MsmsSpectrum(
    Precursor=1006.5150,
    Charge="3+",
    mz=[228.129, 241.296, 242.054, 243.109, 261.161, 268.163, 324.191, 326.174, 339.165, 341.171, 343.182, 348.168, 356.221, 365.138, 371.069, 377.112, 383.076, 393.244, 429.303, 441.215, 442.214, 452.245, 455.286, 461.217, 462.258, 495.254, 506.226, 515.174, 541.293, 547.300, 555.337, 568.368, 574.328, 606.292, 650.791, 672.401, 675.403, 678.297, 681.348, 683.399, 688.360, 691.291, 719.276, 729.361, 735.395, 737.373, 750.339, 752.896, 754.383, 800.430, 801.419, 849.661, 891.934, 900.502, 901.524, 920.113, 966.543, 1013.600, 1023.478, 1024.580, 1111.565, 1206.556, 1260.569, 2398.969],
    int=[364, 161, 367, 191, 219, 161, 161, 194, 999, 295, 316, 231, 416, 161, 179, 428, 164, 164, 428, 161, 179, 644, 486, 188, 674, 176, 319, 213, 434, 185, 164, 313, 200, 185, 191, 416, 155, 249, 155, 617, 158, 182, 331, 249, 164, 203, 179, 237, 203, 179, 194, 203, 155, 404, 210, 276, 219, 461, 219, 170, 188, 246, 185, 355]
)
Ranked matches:
1) LLEVLDPEQNNSFLDNYLDIPIDLSK	90%
Mods: none; Molecular formula: C136H213N31O46; Measured neutral mass: 3016.523 Da; Peptide ends: one end was not made by the enzyme
Peak labels: int(LDP) (326.174), b3 (356.221), y7^2+ (393.244), b4 (455.286), y4 (462.258), int(LDNY) (506.226), b5 (568.368), y6 (672.401), b6 (683.399), y8 (900.502), y9 (1013.600)

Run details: The biological source of the sample is Saccharomyces cerevisiae. Recorded for this sample: material: mitochondria. Protease for the digest: trypsin. Mass spectrometer used: impact II. Fragment peaks have been charge-reduced to 1+ wherever their charge could be determined.